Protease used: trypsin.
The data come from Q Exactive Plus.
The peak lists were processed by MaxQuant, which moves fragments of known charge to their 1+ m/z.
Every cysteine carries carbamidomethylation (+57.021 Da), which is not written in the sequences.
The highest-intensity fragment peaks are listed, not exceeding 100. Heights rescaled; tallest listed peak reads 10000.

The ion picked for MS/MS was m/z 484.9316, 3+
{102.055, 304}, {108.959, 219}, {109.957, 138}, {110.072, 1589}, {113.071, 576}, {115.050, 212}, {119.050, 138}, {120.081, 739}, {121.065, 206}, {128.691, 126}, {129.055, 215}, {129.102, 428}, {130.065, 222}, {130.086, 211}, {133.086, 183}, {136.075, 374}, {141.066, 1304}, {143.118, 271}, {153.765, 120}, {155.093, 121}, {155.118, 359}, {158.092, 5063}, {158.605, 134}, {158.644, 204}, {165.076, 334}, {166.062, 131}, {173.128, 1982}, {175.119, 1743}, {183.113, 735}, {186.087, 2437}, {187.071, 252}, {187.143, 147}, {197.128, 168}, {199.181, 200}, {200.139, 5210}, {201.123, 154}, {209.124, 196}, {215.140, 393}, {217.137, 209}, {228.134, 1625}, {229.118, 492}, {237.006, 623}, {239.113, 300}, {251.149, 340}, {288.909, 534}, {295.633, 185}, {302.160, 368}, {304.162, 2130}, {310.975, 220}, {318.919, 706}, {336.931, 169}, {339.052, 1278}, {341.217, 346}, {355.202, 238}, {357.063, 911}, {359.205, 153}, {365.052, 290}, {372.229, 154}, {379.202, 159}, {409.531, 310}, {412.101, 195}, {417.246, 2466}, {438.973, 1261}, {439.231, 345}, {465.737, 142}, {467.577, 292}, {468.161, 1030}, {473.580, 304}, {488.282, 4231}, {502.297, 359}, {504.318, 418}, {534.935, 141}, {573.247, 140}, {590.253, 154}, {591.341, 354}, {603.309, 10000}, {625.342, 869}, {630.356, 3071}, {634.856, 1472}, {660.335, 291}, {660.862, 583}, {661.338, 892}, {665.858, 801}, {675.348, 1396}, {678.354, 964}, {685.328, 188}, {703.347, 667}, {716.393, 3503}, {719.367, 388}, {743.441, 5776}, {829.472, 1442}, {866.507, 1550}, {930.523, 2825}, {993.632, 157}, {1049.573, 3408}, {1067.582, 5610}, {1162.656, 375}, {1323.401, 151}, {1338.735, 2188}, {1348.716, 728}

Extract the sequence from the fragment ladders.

Neutral precursor mass: 1451.773 Da, from m/z 484.9316 at charge 3+.

y series (read from the C-terminus; start 19.018, water plus a proton):
y1 175.119: +156.101 = R
y2 304.162: +129.043 = E
y3 417.246: +113.084 = L/I
y4 488.282: +71.036 = A
y5 603.309: +115.027 = D
y6 716.393: +113.084 = L/I
y7 829.472: +113.079 = L/I
y8 930.523: +101.051 = T
y9 1067.582: +137.059 = H
y(n) 1338.735: +271.153 = a stretch that the mass alone does not identify
Step from the final y ion to the whole peptide (MH+): 114.05 = N

Partial sequence: N[271.153]HTLLDALER. Each L may be isoleucine.

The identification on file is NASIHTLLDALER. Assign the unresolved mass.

271.153 = ASI (calculated 271.153)
Whole peptide: calculated 1451.773 Da, measured 1451.773.

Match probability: 0.99
Peaks accounted for:
ion	m/z
imm(E)	102.055
imm(H)	110.072
a2	158.092
internal SI-28	173.128
y1	175.119
internal SI-18	183.113
b2	186.087
internal DA	187.071
internal TL-28	187.143
internal TL-18	197.128
internal SI	201.123
y3(2+)	209.124
internal TL	215.140
internal LD	229.118
internal HT	239.113
internal IH	251.149
y5(2+)	302.160
y2	304.162
y3	417.246
internal SIHT	439.231
y4	488.282
y5	603.309
y11-18(2+)	625.342
y12-18(2+)	660.862
y6	716.393
y7	829.472
y8	930.523
y9-18	1049.573
y9	1067.582
y10-18	1162.656
y12	1338.735